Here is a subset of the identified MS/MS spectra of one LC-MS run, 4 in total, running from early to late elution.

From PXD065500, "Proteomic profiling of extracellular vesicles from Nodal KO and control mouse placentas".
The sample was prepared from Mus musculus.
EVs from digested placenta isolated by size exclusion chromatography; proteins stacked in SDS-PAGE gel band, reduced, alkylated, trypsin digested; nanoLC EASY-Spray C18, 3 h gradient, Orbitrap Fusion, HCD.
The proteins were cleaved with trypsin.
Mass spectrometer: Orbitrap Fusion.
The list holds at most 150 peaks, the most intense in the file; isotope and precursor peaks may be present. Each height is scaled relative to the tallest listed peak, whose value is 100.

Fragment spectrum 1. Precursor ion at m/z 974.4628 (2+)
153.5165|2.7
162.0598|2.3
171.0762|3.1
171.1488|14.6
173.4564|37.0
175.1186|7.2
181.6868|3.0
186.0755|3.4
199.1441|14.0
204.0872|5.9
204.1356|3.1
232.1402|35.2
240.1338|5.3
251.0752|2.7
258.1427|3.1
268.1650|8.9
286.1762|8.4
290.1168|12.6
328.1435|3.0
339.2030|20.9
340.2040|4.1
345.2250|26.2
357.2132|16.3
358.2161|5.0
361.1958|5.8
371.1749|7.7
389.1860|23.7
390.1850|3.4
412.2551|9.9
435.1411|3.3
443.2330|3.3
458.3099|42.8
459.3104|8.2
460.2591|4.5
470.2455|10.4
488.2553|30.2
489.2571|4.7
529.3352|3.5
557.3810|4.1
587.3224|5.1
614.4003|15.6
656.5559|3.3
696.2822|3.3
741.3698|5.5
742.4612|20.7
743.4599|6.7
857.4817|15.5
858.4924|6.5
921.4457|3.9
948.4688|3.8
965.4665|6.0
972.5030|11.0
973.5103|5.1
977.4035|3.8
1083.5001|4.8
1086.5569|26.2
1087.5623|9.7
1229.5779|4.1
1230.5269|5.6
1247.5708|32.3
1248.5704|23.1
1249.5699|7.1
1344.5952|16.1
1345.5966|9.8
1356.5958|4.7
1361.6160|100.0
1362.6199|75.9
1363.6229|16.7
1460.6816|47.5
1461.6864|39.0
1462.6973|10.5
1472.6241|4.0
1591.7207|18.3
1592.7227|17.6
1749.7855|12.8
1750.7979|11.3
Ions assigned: [(175.12, "y(1) +R"), (232.14, "y(2) +G"), (345.23, "y(3) +L"), (458.31, "y(4) +L"), (557.38, "y(5) +V"), (614.40, "y(6) +G"), (742.46, "y(7) +Q"), (857.48, "y(8) +D"), (972.50, "y(9) +D"), (1086.56, "y(10) +N"), (1247.57, "y(11) +C[+58.0055]"), (1361.62, "y(12) +N"), (1460.68, "y(13) +V"), (1591.72, "y(14) +M"), (1749.79, "y(16) +SA"), (199.14, "b(2) +VV"), (286.18, "b(3) +S"), (357.21, "b(4) +A"), (488.26, "b(5) +M"), (587.32, "b(6) +V"), (1230.53, "y(11)-NH3"), (1344.60, "y(12)-NH3"), (268.17, "b(3)-H2O"), (339.20, "b(4)-H2O"), (470.25, "b(5)-H2O"), (1472.62, "b(14)-H2O"), (171.15, "a(2)"), (460.26, "a(5)"), (965.47, "prec-H2O++"), (240.13, "VSA-H2O internal"), (258.14, "VSA internal"), (290.12, "SAM internal"), (389.19, "VSAM internal"), (340.20, "b(4)-H2O 13C"), (358.22, "b(4) 13C"), (390.19, "VSAM internal 13C"), (459.31, "y(4) 13C"), (489.26, "b(5) 13C"), (743.46, "y(7) 13C"), (858.49, "y(8) 13C"), (973.51, "y(9) 13C"), (1087.56, "y(10) 13C"), (1248.57, "y(11) 13C"), (1249.57, "y(11) 13C2"), (1345.60, "y(12)-NH3 13C"), (1362.62, "y(12) 13C"), (1363.62, "y(12) 13C2"), (1461.69, "y(13) 13C"), (1462.70, "y(13) 13C2"), (1592.72, "y(14) 13C"), (1750.80, "y(16) 13C")]
Putative peptide: VVSAMVNC[+58.0055]NDDQGVLLGR (prob. 90%)
From protein: Protein-glutamine gamma-glutamyltransferase 2 (Tgm2, P21981)
Organism: Mus musculus

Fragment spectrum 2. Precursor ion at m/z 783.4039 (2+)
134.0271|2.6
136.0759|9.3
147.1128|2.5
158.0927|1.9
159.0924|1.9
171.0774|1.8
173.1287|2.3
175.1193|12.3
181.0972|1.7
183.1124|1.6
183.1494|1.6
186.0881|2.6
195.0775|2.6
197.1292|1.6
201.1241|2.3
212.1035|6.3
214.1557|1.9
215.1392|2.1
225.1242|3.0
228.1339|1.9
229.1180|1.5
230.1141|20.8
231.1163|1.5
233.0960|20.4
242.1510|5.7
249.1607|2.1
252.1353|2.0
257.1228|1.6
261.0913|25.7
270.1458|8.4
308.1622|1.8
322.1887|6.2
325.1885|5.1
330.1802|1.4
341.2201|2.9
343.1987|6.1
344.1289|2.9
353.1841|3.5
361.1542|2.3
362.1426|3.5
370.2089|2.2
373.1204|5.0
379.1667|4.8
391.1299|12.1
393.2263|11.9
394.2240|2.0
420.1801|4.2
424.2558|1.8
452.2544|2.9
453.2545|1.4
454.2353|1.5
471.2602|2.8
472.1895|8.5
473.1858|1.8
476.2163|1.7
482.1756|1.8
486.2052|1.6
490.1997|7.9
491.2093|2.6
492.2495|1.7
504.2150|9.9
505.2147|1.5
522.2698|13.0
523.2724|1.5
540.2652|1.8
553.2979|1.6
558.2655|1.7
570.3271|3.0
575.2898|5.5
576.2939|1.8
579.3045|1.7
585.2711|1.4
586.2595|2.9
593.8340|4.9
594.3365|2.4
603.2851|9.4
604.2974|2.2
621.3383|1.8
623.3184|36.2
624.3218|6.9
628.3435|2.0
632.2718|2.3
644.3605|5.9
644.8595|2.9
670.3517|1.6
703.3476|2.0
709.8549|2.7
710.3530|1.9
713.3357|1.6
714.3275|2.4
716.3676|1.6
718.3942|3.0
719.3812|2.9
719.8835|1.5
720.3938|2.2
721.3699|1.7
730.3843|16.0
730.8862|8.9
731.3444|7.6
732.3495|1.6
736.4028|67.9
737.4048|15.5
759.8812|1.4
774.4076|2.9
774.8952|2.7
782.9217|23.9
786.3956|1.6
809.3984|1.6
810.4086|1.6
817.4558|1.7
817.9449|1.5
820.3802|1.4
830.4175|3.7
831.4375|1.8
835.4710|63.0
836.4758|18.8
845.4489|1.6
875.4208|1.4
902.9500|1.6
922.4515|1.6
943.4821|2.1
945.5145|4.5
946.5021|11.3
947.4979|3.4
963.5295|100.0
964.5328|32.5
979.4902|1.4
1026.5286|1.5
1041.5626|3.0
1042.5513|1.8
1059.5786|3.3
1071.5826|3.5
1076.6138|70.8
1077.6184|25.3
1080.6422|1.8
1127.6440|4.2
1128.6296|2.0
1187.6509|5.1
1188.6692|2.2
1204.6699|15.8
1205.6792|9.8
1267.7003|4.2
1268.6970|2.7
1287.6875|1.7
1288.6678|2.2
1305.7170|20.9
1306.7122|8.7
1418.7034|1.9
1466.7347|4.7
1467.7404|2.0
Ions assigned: [(175.12, "y(1) +R"), (322.19, "y(2) +F"), (393.23, "y(3) +A"), (522.27, "y(4) +E"), (623.32, "y(5) +T"), (736.40, "y(6) +L"), (835.47, "y(7) +V"), (963.53, "y(8) +Q"), (1076.61, "y(9) +L"), (1204.67, "y(10) +Q"), (1305.72, "y(11) +T"), (1466.73, "y(12) +C[+58.0055]"), (261.09, "b(2) +VC[+58.0055]"), (362.14, "b(3) +T"), (490.20, "b(4) +Q"), (603.29, "b(5) +L"), (731.34, "b(6) +Q"), (830.42, "b(7) +V"), (158.09, "y(1)-NH3"), (718.39, "y(6)-H2O"), (719.38, "y(6)-NH3"), (817.46, "y(7)-H2O"), (945.51, "y(8)-H2O"), (946.50, "y(8)-NH3"), (1059.58, "y(9)-NH3"), (1187.65, "y(10)-NH3"), (593.83, "y(10)-H2O++"), (644.36, "y(11)-H2O++"), (344.13, "b(3)-H2O"), (472.19, "b(4)-H2O"), (585.27, "b(5)-H2O"), (586.26, "b(5)-NH3"), (713.34, "b(6)-H2O"), (1026.53, "b(9)-H2O"), (233.10, "a(2)"), (575.29, "a(5)"), (703.35, "a(6)"), (774.41, "prec-H2O++"), (774.90, "prec-NH3++"), (197.13, "LT-H2O internal"), (212.10, "TQ-H2O internal"), (214.16, "QL-CO internal"), (215.14, "LT internal"), (228.13, "QV internal"), (230.11, "TQ internal"), (242.15, "QL internal"), (325.19, "TQL-H2O internal"), (341.22, "LQV internal"), (343.20, "TQL internal"), (370.21, "QLQ internal"), (373.12, "C[+58.0055]TQ-H2O internal"), (391.13, "C[+58.0055]TQ internal"), (471.26, "TQLQ internal"), (504.22, "C[+58.0055]TQL internal"), (231.12, "TQ internal 13C"), (394.22, "y(3) 13C"), (473.19, "b(4)-H2O 13C"), (491.21, "b(4) 13C"), (505.21, "C[+58.0055]TQL internal 13C"), (523.27, "y(4) 13C"), (576.29, "a(5) 13C"), (594.34, "y(10)-H2O++ 13C"), (604.30, "b(5) 13C"), (624.32, "y(5) 13C"), (644.86, "y(11)-H2O++ 13C"), (720.39, "y(6)-NH3 13C"), (732.35, "b(6) 13C"), (737.40, "y(6) 13C"), (836.48, "y(7) 13C"), (947.50, "y(8)-NH3 13C"), (964.53, "y(8) 13C"), (1077.62, "y(9) 13C"), (1188.67, "y(10)-NH3 13C"), (1205.68, "y(10) 13C"), (1306.71, "y(11) 13C"), (1467.74, "y(12) 13C")]
Putative peptide: VC[+58.0055]TQLQVLTEAFR (prob. 90%)
From protein: Peflin (Pef1, Q8BFY6)
Organism: Mus musculus

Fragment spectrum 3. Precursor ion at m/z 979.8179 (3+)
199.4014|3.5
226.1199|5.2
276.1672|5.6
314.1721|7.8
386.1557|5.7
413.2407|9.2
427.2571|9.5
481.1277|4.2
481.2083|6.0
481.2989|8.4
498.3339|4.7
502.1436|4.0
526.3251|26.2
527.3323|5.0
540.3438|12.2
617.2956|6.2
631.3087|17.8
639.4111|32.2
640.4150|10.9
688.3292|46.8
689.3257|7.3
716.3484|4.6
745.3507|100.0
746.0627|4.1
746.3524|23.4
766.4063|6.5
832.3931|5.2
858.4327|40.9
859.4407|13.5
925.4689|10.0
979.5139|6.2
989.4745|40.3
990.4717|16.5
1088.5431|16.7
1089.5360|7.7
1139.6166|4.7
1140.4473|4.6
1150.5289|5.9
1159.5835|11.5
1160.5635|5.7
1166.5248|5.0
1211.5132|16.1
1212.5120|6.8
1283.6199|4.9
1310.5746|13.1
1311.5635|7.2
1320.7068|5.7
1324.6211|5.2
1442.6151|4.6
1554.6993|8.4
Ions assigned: [(276.17, "y(2) +TR"), (631.31, "y(5) +PEE"), (688.33, "y(6) +G"), (745.35, "y(7) +G"), (858.43, "y(8) +L"), (989.47, "y(9) +M"), (1088.54, "y(10) +V"), (1159.58, "y(11) +A"), (1554.70, "y(14) +SC[+58.0055]F"), (413.24, "b(4)"), (526.33, "b(5) +L"), (639.41, "b(6) +L"), (498.33, "a(5)"), (226.12, "PQ internal"), (314.17, "LAE internal"), (427.26, "LAEL internal"), (617.30, "PQYLD internal"), (527.33, "b(5) 13C"), (640.42, "b(6) 13C"), (689.33, "y(6) 13C"), (746.35, "y(7) 13C"), (859.44, "y(8) 13C"), (990.47, "y(9) 13C"), (1089.54, "y(10) 13C")]
Putative peptide: VLAELLPQYLDQSC[+58.0055]FAVMLGGPEETR (prob. 90%)
From protein: Aldehyde dehydrogenase family 3 member B2 (Aldh3b2, E9Q3E1)
Organism: Mus musculus

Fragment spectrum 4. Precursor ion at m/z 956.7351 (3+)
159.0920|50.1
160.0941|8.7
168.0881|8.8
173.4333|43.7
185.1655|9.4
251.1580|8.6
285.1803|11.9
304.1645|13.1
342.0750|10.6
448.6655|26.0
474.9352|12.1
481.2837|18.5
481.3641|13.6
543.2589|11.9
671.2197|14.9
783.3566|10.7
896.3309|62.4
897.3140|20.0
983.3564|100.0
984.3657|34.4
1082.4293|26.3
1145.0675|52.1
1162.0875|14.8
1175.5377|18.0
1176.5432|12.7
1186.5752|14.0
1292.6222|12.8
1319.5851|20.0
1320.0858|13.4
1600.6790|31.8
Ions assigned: [(671.22, "y(5)"), (896.33, "y(7) +PQ"), (448.67, "y(7)++"), (983.36, "y(8) +S"), (1082.43, "y(9) +V"), (304.16, "b(3) +VGF"), (1175.54, "b(11)"), (1600.68, "b(14) +YFD"), (159.09, "imm W"), (160.09, "imm W 13C"), (984.37, "y(8) 13C"), (1176.54, "b(11) 13C")]
Putative peptide: VGFAPSSWIDDYFDWVSPQSSC[+58.0055]C[+58.0055]R (prob. 90%)
From protein: NPC intracellular cholesterol transporter 1 (Npc1, O35604)
Organism: Mus musculus